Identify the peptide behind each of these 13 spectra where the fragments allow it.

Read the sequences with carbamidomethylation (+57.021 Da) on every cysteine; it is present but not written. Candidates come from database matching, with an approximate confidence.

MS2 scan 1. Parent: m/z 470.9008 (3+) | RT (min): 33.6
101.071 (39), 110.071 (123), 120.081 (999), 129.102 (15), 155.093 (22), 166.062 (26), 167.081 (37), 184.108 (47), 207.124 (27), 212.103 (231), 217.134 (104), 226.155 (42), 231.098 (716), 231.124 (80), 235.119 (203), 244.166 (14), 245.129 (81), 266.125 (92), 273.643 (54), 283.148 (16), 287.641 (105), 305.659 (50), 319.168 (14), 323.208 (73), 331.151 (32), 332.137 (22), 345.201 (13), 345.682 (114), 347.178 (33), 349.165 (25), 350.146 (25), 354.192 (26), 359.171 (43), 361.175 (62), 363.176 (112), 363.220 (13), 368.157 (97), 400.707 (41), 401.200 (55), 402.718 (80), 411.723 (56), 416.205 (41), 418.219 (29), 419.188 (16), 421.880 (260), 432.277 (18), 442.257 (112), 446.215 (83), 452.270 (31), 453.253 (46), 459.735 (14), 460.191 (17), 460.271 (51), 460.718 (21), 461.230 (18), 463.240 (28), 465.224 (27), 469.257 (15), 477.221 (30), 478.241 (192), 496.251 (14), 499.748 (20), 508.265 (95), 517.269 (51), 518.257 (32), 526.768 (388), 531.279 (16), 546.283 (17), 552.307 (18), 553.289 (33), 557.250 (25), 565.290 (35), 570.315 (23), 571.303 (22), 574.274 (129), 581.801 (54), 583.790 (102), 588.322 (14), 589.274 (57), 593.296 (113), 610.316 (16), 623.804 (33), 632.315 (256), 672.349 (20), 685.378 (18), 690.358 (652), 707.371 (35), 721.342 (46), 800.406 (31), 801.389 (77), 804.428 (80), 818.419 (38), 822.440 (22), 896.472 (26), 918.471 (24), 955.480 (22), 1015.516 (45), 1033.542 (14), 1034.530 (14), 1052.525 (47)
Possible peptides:
- FPNPHQPPKHPD [0.99]
Precursor mass error: -2.5 ppm
Neutral mass: 1409.681 Da
Order not fixed by the main ion series: P11-D12
Assignments:
mz,ion
101.071,immonium Q
110.071,immonium H
120.081,immonium F
184.108,internal PN-CO
207.124,internal PH-CO
212.103,internal PN
217.134,a_2
226.155,internal PK
231.098,y_2
235.119,internal PH
245.129,b_2
266.125,internal HQ
323.208,internal PPK
345.682,y_6 2+
350.146,y_3-H2O
359.171,b_3
361.175,b_6 2+
363.176,internal PHQ
368.157,y_3
400.707,y_7-H2O 2+
401.200,y_7-NH3 2+
421.880,y_11 3+
446.215,internal PNPH
465.224,p-NH3 3+
477.221,internal NPHQ
478.241,y_8 2+
496.251,y_4
518.257,y_9-NH3 2+
526.768,y_9 2+
574.274,internal PNPHQ
581.801,b_10-H2O 2+
583.790,y_10 2+
623.804,y_11-NH3 2+
632.315,y_11 2+
672.349,y_6-H2O
685.378,internal PHQPPK
690.358,y_6
721.342,b_6
800.406,y_7-H2O
801.389,y_7-NH3
818.419,y_7
955.480,y_8
1052.525,y_9

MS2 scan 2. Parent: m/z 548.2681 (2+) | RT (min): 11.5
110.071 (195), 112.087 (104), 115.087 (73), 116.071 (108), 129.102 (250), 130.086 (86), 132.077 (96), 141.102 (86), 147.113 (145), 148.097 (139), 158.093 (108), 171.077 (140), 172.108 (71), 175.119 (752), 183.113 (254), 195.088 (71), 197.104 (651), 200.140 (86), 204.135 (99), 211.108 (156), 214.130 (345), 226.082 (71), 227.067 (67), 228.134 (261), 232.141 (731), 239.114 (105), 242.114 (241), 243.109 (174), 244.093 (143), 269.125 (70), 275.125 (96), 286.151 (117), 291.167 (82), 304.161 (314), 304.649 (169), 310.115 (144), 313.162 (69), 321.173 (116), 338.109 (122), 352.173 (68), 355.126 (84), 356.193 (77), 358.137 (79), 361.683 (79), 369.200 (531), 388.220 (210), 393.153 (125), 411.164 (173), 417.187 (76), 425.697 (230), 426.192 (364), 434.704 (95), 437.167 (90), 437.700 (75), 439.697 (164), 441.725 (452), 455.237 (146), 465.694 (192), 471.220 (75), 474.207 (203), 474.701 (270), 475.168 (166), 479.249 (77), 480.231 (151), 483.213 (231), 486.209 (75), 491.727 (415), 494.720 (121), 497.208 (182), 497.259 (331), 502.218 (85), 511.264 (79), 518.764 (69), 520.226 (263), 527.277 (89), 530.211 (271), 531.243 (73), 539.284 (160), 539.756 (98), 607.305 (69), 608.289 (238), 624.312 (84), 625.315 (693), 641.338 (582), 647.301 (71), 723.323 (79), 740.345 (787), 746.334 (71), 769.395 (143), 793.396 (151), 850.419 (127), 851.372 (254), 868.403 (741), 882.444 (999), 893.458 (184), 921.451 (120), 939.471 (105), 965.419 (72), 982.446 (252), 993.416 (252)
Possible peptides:
- LNQDQQHGR [0.99]
Precursor mass error: -0.1 ppm
Neutral mass: 1094.522 Da
Order not fixed by the main ion series: none
Assignments:
mz,ion
110.071,immonium H
112.087,immonium R-NH3
158.093,y_1-NH3
175.119,y_1
195.088,internal HG
200.140,a_2
211.108,b_2-NH3
214.130,y_2-H2O
228.134,b_2
232.141,y_2
244.093,internal QD
304.649,y_5-NH3 2+
313.162,y_5 2+
352.173,y_3-NH3
356.193,b_3
358.137,internal NQD
369.200,y_3
425.697,y_7-H2O 2+
426.192,y_7-NH3 2+
434.704,y_7 2+
471.220,b_4
479.249,y_4-H2O
480.231,y_4-NH3
483.213,y_8-NH3 2+
491.727,y_8 2+
497.259,y_4
539.756,p-NH3 2+
608.289,y_5-NH3
625.315,y_5
723.323,y_6-NH3
740.345,y_6
851.372,y_7-NH3
868.403,y_7
965.419,y_8-NH3
982.446,y_8
Another precursor seems to contribute: GGQAHHGTQNPSQDQGNSPSGK (4+), giving y_1 147.113, y_2 204.135, b_3 243.109, y_3 291.167, y_4 388.220, b_8 746.334

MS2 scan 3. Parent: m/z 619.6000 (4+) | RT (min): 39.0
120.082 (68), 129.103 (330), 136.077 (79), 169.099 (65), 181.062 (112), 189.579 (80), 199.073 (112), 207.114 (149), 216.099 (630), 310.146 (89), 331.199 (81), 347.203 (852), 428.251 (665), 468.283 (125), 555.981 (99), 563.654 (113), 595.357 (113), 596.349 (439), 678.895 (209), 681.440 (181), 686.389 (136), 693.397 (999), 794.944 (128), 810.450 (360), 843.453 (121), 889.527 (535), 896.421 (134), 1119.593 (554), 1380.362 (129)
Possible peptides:
- SQVLRPEPPDPEKLPVPPAPPSK [0.90]
Precursor mass error: +7.1 ppm
Neutral mass: 2474.371 Da
Order not fixed by the main ion series: S1-Q2, V3-L4, R5-E7, P8-D10, P11-L14, P15-V16, P18-P20, P21-K23
Assignments:
mz,ion
129.103,y_1-H2O
169.099,internal PA
199.073,b_2-NH3
216.099,b_2
331.199,y_3
347.203,y_7 2+
428.251,b_4
468.283,internal PEKL
555.981,y_16 3+
596.349,y_6
678.895,y_13 2+
693.397,y_7
810.450,b_7
889.527,y_9
1119.593,b_10

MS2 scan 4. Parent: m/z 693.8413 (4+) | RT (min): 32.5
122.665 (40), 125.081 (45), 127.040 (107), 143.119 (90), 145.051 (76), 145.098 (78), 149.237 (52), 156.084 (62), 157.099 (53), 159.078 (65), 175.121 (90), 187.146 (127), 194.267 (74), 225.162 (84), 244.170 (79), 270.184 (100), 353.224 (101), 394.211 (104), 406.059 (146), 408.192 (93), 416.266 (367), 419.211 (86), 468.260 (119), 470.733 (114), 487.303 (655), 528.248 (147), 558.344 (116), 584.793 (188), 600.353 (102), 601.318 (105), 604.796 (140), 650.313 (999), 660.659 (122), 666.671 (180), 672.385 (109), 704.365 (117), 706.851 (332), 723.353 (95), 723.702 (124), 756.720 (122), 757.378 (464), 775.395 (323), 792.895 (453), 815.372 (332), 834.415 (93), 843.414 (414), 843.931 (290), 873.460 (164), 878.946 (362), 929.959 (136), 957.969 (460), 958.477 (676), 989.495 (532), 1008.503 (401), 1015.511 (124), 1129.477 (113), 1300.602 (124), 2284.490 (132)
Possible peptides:
- MAGLDVGLTGTATATIMIDDKNDHSPK [0.90]
Precursor mass error: -3.9 ppm
Neutral mass: 2771.336 Da
Order not fixed by the main ion series: M1-L8, G10-T11, D20-D23, H24-S25, P26-K27
Assignments:
mz,ion
157.099,y_3-H2O 2+
159.078,internal TG
244.170,y_2
270.184,internal VGL
468.260,y_4
470.733,y_8 2+
528.248,y_9 2+
584.793,y_10 2+
650.313,y_11 2+
706.851,y_12 2+
757.378,y_13 2+
792.895,y_14 2+
834.415,y_15-H2O 2+
843.414,y_15 2+
878.946,y_16 2+
957.969,y_18 2+
958.477,y_18 2+ iso1
1008.503,y_19 2+

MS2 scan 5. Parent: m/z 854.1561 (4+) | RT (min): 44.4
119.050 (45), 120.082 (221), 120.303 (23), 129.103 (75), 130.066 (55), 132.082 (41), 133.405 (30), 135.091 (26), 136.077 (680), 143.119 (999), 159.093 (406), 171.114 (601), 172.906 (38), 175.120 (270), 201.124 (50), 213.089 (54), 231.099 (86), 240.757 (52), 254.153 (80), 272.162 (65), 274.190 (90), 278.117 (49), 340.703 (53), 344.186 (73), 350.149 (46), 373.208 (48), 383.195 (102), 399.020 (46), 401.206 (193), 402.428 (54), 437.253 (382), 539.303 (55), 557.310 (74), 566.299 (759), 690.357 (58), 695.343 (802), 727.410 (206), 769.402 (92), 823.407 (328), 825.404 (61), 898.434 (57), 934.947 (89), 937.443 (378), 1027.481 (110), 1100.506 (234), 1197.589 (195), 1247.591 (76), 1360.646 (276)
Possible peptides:
- (ac)-CYFFNGTERVRFLDRYFYNQEEYVR [0.90]
Precursor mass error: +6.7 ppm
Neutral mass: 3412.595 Da
Order not fixed by the main ion series: C1-Y16
Assignments:
mz,ion
120.082,immonium F
136.077,immonium Y
175.120,y_1
213.089,internal TE-H2O
231.099,internal TE
274.190,y_2
278.117,internal YN
437.253,y_3
566.299,y_4
695.343,y_5
823.407,y_6
937.443,y_7
1100.506,y_8
1247.591,y_9

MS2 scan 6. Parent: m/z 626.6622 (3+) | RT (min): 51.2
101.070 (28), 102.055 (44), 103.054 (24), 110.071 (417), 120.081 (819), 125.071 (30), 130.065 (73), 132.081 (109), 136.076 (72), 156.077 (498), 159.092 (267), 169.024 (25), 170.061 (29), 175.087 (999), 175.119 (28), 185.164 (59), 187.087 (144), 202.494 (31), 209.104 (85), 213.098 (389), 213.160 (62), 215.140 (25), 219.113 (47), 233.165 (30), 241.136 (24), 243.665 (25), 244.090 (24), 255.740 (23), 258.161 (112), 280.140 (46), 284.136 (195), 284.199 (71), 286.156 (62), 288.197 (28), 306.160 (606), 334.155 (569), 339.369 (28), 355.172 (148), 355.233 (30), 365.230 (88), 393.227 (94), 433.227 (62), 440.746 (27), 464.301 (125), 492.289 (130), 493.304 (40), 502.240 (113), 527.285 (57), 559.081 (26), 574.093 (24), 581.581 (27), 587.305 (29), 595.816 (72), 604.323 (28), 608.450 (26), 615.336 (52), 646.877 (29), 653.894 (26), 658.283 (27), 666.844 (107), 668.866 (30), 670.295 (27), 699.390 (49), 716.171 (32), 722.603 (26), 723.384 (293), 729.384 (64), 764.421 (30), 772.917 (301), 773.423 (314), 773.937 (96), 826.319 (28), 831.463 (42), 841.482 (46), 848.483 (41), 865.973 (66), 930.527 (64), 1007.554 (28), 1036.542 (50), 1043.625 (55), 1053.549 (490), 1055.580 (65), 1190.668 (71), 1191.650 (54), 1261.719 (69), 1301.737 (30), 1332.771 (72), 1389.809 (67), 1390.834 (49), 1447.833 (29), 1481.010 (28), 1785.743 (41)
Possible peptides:
- FWVLAAHPNLNLFAAGH [0.99]
Precursor mass error: -4.7 ppm
Neutral mass: 1876.965 Da
Order not fixed by the main ion series: P8-N9, L10-N11
Assignments:
mz,ion
110.071,immonium H
120.081,immonium F
156.077,y_1
159.092,immonium W
185.164,internal VL-CO
209.104,internal AH
213.098,y_2
213.160,internal VL
219.113,internal FA
258.161,internal WV-CO
280.140,internal AAH
284.136,y_3
284.199,internal VLA
286.156,internal WV
306.160,a_2
334.155,b_2
355.172,y_4
355.233,internal VLAA
393.227,internal LAAH
433.227,b_3
502.240,y_5
527.285,y_10 2+
587.305,y_11-NH3 2+
595.816,y_11 2+
615.336,y_6
666.844,y_13 2+
723.384,y_14 2+
764.421,y_15-NH3 2+
772.917,y_15 2+
773.423,y_15 2+ iso1
865.973,y_16 2+
1036.542,b_9
1053.549,y_10

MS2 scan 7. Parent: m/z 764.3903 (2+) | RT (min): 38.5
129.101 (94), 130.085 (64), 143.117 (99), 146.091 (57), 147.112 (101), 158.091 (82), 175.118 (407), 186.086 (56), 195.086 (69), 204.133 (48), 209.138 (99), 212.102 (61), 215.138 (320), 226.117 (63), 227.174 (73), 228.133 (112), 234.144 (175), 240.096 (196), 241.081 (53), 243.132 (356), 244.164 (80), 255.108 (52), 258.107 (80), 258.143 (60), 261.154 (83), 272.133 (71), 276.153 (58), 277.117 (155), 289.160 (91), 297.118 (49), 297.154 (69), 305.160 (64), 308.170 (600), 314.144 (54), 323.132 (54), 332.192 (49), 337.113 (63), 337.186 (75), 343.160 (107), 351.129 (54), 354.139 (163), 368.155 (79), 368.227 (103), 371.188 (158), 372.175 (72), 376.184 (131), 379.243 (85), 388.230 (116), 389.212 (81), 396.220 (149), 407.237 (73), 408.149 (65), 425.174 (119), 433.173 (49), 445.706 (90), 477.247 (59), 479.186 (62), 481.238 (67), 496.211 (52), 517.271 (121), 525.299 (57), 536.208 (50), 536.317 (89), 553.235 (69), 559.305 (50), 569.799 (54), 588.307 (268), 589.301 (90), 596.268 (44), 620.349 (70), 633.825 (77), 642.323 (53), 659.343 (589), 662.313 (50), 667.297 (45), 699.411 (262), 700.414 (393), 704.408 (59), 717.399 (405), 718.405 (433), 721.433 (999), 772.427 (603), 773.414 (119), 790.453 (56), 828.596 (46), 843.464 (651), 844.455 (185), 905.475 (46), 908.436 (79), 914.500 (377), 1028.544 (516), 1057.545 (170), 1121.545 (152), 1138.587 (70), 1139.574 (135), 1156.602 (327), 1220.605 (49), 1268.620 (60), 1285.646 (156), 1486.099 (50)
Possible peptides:
- LEQ(deam)QNAALAAEVNR [0.99]
Precursor mass error: -1.9 ppm
Neutral mass: 1526.766 Da
Order not fixed by the main ion series: L1-E2
Assignments:
mz,ion
158.091,y_1-NH3
175.118,y_1
215.138,a_2
243.132,b_2
272.133,y_2-NH3
289.160,y_2
314.144,internal QNA
343.160,internal EVN
371.188,internal AAEV
372.175,b_3
388.230,y_3
517.271,y_4
569.799,y_11-H2O 2+
588.307,y_5
596.268,b_5-H2O
642.323,y_6-NH3
659.343,y_6
667.297,b_6-H2O
772.427,y_7
843.464,y_8
914.500,y_9
1028.544,y_10
1138.587,y_11-H2O
1139.574,y_11-NH3
1156.602,y_11
1268.620,y_12-NH3
1285.646,y_12

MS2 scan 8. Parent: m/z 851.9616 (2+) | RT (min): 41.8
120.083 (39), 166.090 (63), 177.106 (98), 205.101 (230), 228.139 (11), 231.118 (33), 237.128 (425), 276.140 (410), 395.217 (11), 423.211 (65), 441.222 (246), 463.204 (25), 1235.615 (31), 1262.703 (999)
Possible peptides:
- (carb)-QIRNQLTAMSSVLAK [0.60]
Neutral mass: 1701.909 Da
Assignments:
mz,ion
395.217,y_8-NH3 2+

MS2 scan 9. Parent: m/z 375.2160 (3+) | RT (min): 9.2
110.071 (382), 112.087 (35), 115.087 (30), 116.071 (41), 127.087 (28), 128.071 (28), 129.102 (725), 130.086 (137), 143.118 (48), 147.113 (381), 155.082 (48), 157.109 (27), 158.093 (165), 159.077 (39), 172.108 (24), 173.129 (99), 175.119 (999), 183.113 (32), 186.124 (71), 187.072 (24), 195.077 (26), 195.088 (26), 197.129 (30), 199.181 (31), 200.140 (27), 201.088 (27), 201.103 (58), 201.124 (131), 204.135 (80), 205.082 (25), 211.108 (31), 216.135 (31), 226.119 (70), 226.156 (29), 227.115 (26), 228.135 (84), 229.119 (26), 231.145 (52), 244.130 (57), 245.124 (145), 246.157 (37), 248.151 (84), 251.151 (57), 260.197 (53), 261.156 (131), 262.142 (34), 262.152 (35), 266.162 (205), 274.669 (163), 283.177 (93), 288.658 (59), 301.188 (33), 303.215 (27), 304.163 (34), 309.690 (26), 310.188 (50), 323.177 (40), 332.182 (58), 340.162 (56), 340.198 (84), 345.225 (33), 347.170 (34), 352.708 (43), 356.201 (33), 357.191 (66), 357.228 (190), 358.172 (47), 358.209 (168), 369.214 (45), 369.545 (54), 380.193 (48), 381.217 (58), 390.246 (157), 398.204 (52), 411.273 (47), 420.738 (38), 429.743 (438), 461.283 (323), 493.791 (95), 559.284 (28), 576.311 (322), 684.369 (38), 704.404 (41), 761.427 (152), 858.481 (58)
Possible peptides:
- HKPGKDASKR [0.99]
Precursor mass error: +0.3 ppm
Neutral mass: 1122.626 Da
Order not fixed by the main ion series: none
Assignments:
mz,ion
110.071,immonium H
112.087,immonium R-NH3
127.087,internal PG-CO
155.082,internal PG
157.109,y_1-H2O
158.093,y_1-NH3
159.077,internal AS
175.119,y_1
186.124,internal GK
187.072,internal DA
216.135,internal SK
226.156,internal KP
231.145,y_4 2+
244.130,internal KD
248.151,b_2-H2O
266.162,b_2
274.669,b_5 2+
283.177,internal KPG
288.658,y_5 2+
303.215,y_2
323.177,b_6-H2O 2+
332.182,b_6 2+
352.708,y_6 2+
369.214,p-H2O 3+
369.545,p-H2O 3+ iso1
381.217,y_7 2+
390.246,y_3
398.204,internal PGKD
411.273,internal KPGK
420.738,y_8-H2O 2+
429.743,y_8 2+
461.283,y_4
493.791,y_9 2+
559.284,y_5-NH3
576.311,y_5
704.404,y_6
761.427,y_7
858.481,y_8

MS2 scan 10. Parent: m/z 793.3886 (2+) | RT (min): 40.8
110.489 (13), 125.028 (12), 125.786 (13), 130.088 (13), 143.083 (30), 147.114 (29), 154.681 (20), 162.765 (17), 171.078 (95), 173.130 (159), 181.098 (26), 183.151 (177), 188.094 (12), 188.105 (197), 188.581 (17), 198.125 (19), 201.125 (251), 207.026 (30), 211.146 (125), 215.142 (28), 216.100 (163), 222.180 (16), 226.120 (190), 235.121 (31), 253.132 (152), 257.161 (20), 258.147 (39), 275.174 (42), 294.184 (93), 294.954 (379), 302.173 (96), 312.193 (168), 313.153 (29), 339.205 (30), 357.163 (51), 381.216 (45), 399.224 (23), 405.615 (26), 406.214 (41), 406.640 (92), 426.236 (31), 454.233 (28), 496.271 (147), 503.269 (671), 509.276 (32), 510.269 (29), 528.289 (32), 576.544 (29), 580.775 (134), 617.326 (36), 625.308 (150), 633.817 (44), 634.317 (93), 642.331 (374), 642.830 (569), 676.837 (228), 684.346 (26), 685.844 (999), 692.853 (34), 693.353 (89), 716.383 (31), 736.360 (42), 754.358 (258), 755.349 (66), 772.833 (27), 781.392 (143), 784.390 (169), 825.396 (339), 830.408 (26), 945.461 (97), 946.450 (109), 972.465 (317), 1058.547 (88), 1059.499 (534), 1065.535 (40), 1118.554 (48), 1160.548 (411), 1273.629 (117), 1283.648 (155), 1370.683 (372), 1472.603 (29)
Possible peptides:
- NTPLTSFAEESRPH [0.99]
Precursor mass error: +5.9 ppm
Neutral mass: 1584.763 Da
Order not fixed by the main ion series: S11-R12, P13-H14
Assignments:
mz,ion
183.151,internal PL-CO
188.105,a_2
211.146,internal PL
215.142,internal LT
216.100,b_2
235.121,y_2-H2O
253.132,y_2
294.184,internal TPL-H2O
302.173,internal LTS
312.193,internal TPL
313.153,b_3
426.236,b_4
496.271,y_4
509.276,b_5-H2O
510.269,b_5-NH3
580.775,y_10 2+
625.308,y_5
676.837,y_12-H2O 2+
685.844,y_12 2+
736.360,y_13 2+
754.358,y_6
784.390,p-H2O 2+
825.396,y_7
972.465,y_8
1059.499,y_9
1160.548,y_10
1273.629,y_11
1370.683,y_12

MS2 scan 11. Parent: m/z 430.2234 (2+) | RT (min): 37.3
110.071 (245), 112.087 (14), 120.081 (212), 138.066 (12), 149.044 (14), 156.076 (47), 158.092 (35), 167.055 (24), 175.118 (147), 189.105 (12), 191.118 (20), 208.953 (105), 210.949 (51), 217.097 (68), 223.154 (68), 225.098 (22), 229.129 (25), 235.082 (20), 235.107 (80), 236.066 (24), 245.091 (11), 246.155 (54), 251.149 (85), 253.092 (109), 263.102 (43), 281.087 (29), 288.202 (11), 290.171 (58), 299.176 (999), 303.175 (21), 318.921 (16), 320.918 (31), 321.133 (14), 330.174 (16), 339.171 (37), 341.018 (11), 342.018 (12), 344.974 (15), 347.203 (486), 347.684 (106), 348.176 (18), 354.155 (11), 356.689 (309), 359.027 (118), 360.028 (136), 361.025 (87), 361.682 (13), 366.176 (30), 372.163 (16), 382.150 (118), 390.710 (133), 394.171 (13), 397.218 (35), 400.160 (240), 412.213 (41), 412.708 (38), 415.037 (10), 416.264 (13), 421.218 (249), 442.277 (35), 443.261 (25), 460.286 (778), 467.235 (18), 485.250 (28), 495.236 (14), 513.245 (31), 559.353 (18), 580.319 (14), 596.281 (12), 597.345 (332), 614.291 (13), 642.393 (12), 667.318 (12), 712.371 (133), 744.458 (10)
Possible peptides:
- FDHLTAR [0.99]
Precursor mass error: -3.0 ppm
Neutral mass: 858.432 Da
Order not fixed by the main ion series: none
Assignments:
mz,ion
110.071,immonium H
112.087,immonium R-NH3
120.081,immonium F
158.092,y_1-NH3
175.118,y_1
223.154,internal HL-CO
225.098,internal DH-CO
229.129,y_2-NH3
235.107,a_2
245.091,b_2-H2O
246.155,y_2
251.149,internal HL
253.092,internal DH
263.102,b_2
290.171,y_5-H2O 2+
299.176,y_5 2+
330.174,y_3-NH3
347.203,y_3
347.684,y_6-H2O 2+
348.176,y_6-NH3 2+
356.689,y_6 2+
366.176,internal DHL
372.163,a_3
382.150,b_3-H2O
400.160,b_3
421.218,p-H2O 2+
442.277,y_4-H2O
443.261,y_4-NH3
460.286,y_4
485.250,a_4
495.236,b_4-H2O
513.245,b_4
580.319,y_5-NH3
596.281,b_5-H2O
597.345,y_5
614.291,b_5
667.318,b_6-H2O
712.371,y_6

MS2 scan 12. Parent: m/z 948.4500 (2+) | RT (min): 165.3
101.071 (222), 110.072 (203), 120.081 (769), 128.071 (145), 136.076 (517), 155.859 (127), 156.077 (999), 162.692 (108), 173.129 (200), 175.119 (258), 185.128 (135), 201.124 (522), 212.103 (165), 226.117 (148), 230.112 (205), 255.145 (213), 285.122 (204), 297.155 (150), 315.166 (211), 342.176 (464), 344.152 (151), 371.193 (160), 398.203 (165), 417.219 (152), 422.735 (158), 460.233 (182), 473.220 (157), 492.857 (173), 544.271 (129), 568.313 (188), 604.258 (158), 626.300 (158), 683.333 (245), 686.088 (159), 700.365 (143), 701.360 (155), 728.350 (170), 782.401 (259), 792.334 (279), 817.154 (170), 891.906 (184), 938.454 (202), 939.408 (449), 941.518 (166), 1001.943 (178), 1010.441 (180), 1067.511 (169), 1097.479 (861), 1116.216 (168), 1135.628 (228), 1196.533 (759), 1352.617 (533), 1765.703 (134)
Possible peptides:
- LSNTQGVVSAFSTMMSVH [0.99]
Precursor mass error: -3.3 ppm
Neutral mass: 1894.885 Da
Order not fixed by the main ion series: T4-Q5, G6-V7, S12-T13
Assignments:
mz,ion
101.071,immonium Q
110.072,immonium H
120.081,immonium F
156.077,y_1
173.129,a_2
201.124,b_2
212.103,internal TQ-H2O
230.112,internal TQ
255.145,y_2
297.155,b_3-H2O
315.166,b_3
342.176,y_3
398.203,b_4-H2O
473.220,y_4
544.271,b_5
604.258,y_5
683.333,b_7-NH3
700.365,b_7
782.401,b_8-NH3
792.334,y_7
891.906,y_17 2+
939.408,y_8
1010.441,y_9
1097.479,y_10
1196.533,y_11
1352.617,y_13

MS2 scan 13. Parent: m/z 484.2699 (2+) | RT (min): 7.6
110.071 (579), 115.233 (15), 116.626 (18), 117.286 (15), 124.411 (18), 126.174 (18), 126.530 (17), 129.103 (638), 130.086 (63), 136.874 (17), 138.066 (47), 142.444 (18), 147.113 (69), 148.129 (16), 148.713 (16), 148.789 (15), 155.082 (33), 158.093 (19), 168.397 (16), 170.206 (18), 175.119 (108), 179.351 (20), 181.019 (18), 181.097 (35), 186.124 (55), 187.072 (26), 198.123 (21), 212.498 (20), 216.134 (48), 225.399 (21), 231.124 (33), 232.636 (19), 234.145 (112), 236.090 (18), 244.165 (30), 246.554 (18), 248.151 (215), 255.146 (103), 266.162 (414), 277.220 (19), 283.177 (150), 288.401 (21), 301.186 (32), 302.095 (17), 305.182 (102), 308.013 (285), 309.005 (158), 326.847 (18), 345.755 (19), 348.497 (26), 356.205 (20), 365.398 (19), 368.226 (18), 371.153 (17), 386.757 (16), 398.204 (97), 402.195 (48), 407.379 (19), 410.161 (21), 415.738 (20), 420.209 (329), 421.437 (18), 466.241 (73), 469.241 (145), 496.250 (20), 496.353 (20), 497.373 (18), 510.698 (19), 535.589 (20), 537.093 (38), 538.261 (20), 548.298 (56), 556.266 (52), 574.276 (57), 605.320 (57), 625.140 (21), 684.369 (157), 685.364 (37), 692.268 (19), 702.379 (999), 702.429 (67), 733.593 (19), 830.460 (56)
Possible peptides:
- HKPGKDASK [0.99]
Precursor mass error: +0.6 ppm
Neutral mass: 966.525 Da
Order not fixed by the main ion series: none
Assignments:
mz,ion
110.071,immonium H
129.103,y_1-H2O
130.086,y_1-NH3
147.113,y_1
155.082,internal PG
186.124,internal GK
187.072,internal DA
216.134,y_2-H2O
234.145,y_2
248.151,b_2-H2O
266.162,b_2
283.177,internal KPG
305.182,y_3
398.204,internal PGKD
402.195,y_4-H2O
415.738,y_8 2+
420.209,y_4
469.241,internal PGKDA
548.298,y_5
605.320,y_6
684.369,y_7-H2O
702.379,y_7

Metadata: Source species: Homo sapiens. Fragmentation was done with HCD.